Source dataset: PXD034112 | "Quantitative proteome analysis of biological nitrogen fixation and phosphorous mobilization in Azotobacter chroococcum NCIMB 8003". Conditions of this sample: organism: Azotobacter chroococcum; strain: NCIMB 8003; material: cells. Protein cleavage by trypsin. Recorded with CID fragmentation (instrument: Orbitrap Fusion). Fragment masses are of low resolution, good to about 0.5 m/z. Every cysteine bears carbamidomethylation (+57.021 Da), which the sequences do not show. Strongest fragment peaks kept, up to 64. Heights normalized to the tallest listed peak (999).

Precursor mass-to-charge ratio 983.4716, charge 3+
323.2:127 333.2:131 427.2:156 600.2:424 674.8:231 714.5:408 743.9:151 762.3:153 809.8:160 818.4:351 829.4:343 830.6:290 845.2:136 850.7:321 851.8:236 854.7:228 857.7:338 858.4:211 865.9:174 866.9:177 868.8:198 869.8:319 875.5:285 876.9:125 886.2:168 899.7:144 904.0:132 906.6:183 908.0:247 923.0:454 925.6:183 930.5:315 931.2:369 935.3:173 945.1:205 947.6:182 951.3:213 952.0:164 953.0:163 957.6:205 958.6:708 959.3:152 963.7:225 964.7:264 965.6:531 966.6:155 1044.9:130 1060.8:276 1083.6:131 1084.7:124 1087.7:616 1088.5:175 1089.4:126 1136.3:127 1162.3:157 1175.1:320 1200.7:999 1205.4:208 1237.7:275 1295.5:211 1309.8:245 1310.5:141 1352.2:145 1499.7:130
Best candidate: LRDNAECADQEFDAILEEDNPGLSVK
Confidence in the match: 0.75
Close rivals: LRDNAECADQEFDALLEEDNPGLSVK (confidence 0.10)
The I/L forms fit the peaks equally well.
Peak identities, taking the likeliest candidate: y(11)+ (1200.7); y(9)+ (958.6); y(10)+ (1087.7); y(6)+ (600.2); y(7)+ (714.5); b(16)++ (931.2); b(14)++ (818.4); y(8)+ (829.4); b(20)++ (1175.1); b(8)+ (930.5); b(18)++ (1060.8); y(10)+ M+1 (1088.5); b(15)-H2O++ (865.9); b(24)++ (1352.2); y(3)+ (333.2); y(14)+ (1499.7)